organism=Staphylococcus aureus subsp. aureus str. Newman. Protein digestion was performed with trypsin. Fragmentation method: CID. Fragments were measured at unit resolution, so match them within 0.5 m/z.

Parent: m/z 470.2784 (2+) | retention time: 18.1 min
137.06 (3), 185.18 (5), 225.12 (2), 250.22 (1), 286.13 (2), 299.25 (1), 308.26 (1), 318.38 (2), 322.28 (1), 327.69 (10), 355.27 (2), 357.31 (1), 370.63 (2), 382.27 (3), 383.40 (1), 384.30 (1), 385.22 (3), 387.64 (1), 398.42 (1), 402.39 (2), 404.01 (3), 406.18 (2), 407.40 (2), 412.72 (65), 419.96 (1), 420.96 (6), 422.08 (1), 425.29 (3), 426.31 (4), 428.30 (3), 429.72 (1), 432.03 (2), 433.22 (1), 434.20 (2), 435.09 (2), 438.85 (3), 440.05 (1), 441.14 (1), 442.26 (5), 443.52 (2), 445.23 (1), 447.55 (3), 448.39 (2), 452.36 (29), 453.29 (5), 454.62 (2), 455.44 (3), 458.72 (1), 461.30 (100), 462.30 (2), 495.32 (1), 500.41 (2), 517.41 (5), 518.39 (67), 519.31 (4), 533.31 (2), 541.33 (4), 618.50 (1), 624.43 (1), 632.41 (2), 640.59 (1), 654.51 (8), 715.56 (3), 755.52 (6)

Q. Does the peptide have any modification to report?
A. Yes, report a heavy SILAC label on K4 and a heavy SILAC label on R8.

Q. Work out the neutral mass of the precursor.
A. The value is 938.542 Da, the product of (m/z − 1.00728) and 2.

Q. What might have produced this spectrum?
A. {"DGLK[Label:13C(6)15N(2)]PVHR[Label:13C(6)15N(4)]": "secure, 99%"}

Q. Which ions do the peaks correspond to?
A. 185.18 [y1] | 286.13 [b3] | 327.69 [y5^2] | 412.72 [y7^2] | 461.30 [precursor-18^2] | 518.39 [y4] | 519.31 [b5] | 654.51 [y5] | 755.52 [b7]

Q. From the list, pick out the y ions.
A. y1, y4, y5 and y7.

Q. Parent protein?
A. DNA gyrase subunit A (gyrA, P20831), residues 40 to 47 (other genes whose proteins hold it: 5).